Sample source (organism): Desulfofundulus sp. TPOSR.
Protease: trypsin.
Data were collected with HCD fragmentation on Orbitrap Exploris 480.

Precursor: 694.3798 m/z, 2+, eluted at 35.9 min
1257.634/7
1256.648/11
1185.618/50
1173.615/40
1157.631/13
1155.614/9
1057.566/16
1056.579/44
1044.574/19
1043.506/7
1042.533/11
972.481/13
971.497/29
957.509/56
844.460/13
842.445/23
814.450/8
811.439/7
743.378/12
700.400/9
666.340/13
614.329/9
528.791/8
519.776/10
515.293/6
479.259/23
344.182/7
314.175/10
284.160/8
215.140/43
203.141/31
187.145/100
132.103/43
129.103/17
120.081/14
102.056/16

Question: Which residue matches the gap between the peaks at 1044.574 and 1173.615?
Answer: The gap amounts to 129.041; the matching residue is glutamate (E) at residue mass 129.043.

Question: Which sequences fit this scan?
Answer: TLESIRQEVEAL, 99%

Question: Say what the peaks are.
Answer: 187.145 is a2; 957.509 is b8; 1185.618 is b10; 1056.579 is b9; 132.103 is y1; 215.140 is b2; 1173.615 is y10; 203.141 is y2; 479.259 is b8^2; 1044.574 is y9; 102.056 is E immonium; 844.460 is y7; 1256.648 is b11; 519.776 is b9-H2O^2; 314.175 is y3-H2O; 700.400 is b6; 1155.614 is y10-H2O; 528.791 is b9^2; 811.439 is b7-NH3; 344.182 is b3

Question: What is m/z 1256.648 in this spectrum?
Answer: Identity of m/z 1256.648: b11 - the first 11 residues (TLESIRQEVEA), charge 1+.